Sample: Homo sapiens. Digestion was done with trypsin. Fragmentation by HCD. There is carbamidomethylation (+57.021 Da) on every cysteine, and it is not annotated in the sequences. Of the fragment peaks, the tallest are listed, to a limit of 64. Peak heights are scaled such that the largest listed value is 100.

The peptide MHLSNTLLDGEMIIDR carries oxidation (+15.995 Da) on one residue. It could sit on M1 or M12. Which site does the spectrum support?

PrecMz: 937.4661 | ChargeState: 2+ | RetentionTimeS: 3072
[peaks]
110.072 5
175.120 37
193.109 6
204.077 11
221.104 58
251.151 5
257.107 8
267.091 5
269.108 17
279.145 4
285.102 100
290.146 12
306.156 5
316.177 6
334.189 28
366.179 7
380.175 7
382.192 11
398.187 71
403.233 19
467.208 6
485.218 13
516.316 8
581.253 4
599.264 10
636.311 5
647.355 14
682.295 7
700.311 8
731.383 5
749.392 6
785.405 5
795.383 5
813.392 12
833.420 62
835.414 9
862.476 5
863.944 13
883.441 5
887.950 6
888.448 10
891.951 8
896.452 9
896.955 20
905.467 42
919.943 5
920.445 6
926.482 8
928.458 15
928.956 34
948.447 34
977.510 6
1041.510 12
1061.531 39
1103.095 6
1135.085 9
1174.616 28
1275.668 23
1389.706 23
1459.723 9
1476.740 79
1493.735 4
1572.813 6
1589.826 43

With the modification at M1, the peptide reads M[Oxidation]HLSNTLLDGEMIIDR. The assignment to M1 agrees with b2 at 285.102, b3 at 398.187 and y13 at 1476.740, while the assignment to M12 does not.

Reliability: confident
Peak annotations: 175.120 is y1; 290.146 is y2; 403.233 is y3; 516.316 is y4; 647.355 is y5; 833.420 is y7; 948.447 is y8; 1061.531 is y9; 1174.616 is y10; 1275.668 is y11; 1389.706 is y12; 1476.740 is y13; 1589.826 is y14; 863.944 is y15++; 285.102 is b2; 398.187 is b3; 485.218 is b4; 599.264 is b5; 700.311 is b6; 813.392 is b7; 926.482 is b8; 1041.510 is b9; 1459.723 is y13-NH3; 221.104 is b2-CH4SO; 267.091 is b2-H2O; 334.189 is b3-CH4SO; 380.175 is b3-H2O; 467.208 is b4-H2O; 581.253 is b5-H2O; 636.311 is b6-CH4SO; 682.295 is b6-H2O; 749.392 is b7-CH4SO; 795.383 is b7-H2O; 862.476 is b8-CH4SO; 977.510 is b9-CH4SO; 257.107 is a2; 785.405 is a7; 905.467 is parent-CH4SO++; 928.458 is parent-H2O++; 928.956 is parent-NH3++; 251.151 is HL internal; 110.072 is Imm-H